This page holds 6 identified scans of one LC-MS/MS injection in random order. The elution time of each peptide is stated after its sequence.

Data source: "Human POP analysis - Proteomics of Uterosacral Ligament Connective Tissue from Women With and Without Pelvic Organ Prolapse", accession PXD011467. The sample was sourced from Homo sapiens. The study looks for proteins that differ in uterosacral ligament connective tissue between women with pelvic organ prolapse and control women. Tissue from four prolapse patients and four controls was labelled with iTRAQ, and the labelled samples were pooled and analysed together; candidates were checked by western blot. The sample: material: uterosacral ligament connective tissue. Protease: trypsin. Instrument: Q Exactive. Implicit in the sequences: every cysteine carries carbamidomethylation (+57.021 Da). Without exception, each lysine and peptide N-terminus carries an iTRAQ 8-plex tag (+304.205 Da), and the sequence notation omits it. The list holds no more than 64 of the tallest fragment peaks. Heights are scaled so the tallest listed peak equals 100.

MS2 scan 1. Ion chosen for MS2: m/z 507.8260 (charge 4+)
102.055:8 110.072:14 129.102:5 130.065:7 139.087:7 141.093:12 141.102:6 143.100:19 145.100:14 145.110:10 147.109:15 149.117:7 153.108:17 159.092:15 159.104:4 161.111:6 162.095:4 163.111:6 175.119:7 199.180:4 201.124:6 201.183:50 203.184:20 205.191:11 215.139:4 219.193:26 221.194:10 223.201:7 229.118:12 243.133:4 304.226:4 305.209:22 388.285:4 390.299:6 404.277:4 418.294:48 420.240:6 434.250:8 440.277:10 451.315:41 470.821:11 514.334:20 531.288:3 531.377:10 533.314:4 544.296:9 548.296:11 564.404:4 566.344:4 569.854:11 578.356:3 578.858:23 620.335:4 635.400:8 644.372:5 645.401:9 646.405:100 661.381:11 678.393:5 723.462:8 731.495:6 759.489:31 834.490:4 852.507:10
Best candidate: ILDLIESGKK
Match confidence: high
Next best: -
Annotated peaks: 102.055 = immonium E; 305.209 = intact tag; 390.299 = a1; 418.294 = b1; 451.315 = y1; 470.821 = y3++; 514.334 = y4++; 531.377 = b2; 569.854 = y5-H2O++; 578.858 = y5++; 635.400 = y6++; 646.405 = b3; 731.495 = a4; 759.489 = b4
Retention time: 61.6 min

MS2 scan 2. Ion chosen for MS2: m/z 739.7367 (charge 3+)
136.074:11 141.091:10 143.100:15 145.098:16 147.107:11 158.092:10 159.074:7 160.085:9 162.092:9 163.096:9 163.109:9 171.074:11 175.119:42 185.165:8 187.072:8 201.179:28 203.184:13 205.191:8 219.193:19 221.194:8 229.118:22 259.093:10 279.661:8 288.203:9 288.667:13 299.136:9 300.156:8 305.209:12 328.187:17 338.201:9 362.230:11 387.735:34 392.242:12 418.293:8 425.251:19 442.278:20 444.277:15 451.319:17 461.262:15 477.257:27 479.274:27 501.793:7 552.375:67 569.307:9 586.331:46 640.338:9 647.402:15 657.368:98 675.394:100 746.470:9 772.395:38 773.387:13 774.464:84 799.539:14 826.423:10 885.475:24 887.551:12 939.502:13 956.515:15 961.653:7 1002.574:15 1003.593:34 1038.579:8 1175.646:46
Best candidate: SSPVVIDASTAIDAPSNLR
Match confidence: high
Next best: -
Annotated peaks: 158.092 = y1-NH3; 175.119 = y1; 187.072 = int DA; 229.118 = int ID; 288.203 = y2; 299.136 = int PSN; 300.156 = int IDA; 328.187 = int VID; 392.242 = b1; 461.262 = b2-H2O; 479.274 = b2; 569.307 = y5-NH3; 586.331 = y5; 640.338 = y6-NH3; 647.402 = a4; 657.368 = y6; 675.394 = b4; 746.470 = a5; 772.395 = y7; 774.464 = b5; 885.475 = y8; 887.551 = b6; 956.515 = y9; 1002.574 = b7
Probable co-eluting peptide: GDYSVLVPGLR [z=2] - 442.278 = y4; 477.257 = b2; 826.423 = b5; 939.502 = b6; 1003.593 = y9; 1038.579 = b7
Retention time: 53.2 min

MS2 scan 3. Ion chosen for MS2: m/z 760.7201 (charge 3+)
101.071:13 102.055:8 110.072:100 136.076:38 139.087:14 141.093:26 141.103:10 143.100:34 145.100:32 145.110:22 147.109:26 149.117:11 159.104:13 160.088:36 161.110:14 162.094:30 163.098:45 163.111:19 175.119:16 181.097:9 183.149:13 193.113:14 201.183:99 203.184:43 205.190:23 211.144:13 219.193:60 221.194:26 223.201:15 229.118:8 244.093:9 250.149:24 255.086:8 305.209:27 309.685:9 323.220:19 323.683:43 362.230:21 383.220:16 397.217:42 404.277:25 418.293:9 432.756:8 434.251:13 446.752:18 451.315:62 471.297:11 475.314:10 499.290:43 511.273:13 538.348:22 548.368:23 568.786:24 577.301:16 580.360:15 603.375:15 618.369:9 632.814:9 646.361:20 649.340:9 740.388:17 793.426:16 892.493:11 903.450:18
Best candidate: GHFFVEDQIYCEK
Match confidence: high
Next best: -
Annotated peaks: 101.071 = immonium Q; 102.055 = immonium E; 110.072 = immonium H; 136.076 = immonium Y; 250.149 = b2++; 305.209 = intact tag; 323.683 = b3++; 362.230 = b1; 397.217 = b4++; 446.752 = b5++; 451.315 = y1; 471.297 = a2; 499.290 = b2; 511.273 = b6++; 568.786 = b7++; 580.360 = y2; 618.369 = a3; 632.814 = b8++; 646.361 = b3; 740.388 = y3; 793.426 = b4; 892.493 = b5; 903.450 = y4
Retention time: 47.2 min

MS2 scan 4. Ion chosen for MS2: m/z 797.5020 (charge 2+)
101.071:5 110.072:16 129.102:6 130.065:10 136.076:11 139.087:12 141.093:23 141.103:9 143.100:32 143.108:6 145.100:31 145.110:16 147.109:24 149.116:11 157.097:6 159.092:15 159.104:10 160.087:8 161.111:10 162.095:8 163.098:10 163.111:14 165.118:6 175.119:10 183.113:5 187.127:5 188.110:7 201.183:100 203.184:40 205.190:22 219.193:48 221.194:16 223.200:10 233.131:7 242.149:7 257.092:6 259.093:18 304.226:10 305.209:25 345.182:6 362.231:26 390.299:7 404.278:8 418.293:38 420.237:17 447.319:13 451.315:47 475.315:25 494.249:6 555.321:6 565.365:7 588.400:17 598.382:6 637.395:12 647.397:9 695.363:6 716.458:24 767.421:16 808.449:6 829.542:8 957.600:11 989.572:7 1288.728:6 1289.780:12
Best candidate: GLLQLQWK
Match confidence: high
Next best: -
Annotated peaks: 101.071 = immonium Q; 159.092 = immonium W; 305.209 = intact tag; 362.231 = b1; 447.319 = a2; 451.315 = y1; 475.315 = b2; 588.400 = b3; 637.395 = y2; 716.458 = b4; 829.542 = b5; 957.600 = b6; 989.572 = y5-NH3
Retention time: 57.6 min

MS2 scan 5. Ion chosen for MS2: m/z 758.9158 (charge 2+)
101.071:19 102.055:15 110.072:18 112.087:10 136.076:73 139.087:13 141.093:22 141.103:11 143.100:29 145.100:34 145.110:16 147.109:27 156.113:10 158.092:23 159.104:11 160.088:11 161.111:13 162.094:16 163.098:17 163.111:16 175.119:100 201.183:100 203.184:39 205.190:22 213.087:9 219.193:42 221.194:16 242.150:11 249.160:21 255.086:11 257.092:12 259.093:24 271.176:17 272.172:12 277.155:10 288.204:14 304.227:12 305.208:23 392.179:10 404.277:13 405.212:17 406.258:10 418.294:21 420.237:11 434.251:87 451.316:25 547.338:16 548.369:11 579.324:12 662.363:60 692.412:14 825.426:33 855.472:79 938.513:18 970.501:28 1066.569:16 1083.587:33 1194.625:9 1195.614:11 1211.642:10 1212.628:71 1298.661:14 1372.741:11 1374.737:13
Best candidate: EIDYIQYLR
Match confidence: high
Next best: -
Annotated peaks: 101.071 = immonium Q; 102.055 = immonium E; 112.087 = immonium R-NH3; 136.076 = immonium Y; 158.092 = y1-NH3; 175.119 = y1; 242.150 = int IQ; 249.160 = int YI-CO; 271.176 = y2-NH3; 277.155 = int YI; 288.204 = y2; 392.179 = int IDY; 405.212 = int YIQ; 406.258 = a1; 434.251 = b1; 547.338 = b2; 579.324 = y4; 662.363 = b3; 692.412 = y5; 825.426 = b4; 855.472 = y6; 938.513 = b5; 970.501 = y7; 1066.569 = b6; 1083.587 = y8; 1211.642 = b7-H2O; 1212.628 = b7-NH3
Retention time: 57.7 min

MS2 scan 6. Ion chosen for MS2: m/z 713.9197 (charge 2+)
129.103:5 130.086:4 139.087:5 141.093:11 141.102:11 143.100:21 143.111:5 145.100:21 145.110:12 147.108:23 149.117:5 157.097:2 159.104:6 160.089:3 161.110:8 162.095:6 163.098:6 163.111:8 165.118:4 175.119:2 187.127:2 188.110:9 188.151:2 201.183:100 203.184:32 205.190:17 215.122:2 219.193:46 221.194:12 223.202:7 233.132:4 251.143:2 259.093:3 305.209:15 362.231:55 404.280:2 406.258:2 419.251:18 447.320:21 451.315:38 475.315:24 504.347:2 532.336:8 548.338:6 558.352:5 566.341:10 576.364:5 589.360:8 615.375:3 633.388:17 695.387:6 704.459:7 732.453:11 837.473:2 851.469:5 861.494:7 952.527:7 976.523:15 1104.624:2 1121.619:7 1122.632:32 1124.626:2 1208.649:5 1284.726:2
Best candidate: GITGVEDK
Match confidence: high
Next best: -
Annotated peaks: 305.209 = intact tag; 362.231 = b1; 447.320 = a2; 451.315 = y1; 475.315 = b2; 548.338 = y2-H2O; 558.352 = b3-H2O; 566.341 = y2; 576.364 = b3; 615.375 = b4-H2O; 633.388 = b4; 695.387 = y3; 704.459 = a5; 732.453 = b5; 851.469 = y5; 861.494 = b6; 952.527 = y6; 976.523 = b7
Retention time: 26.3 min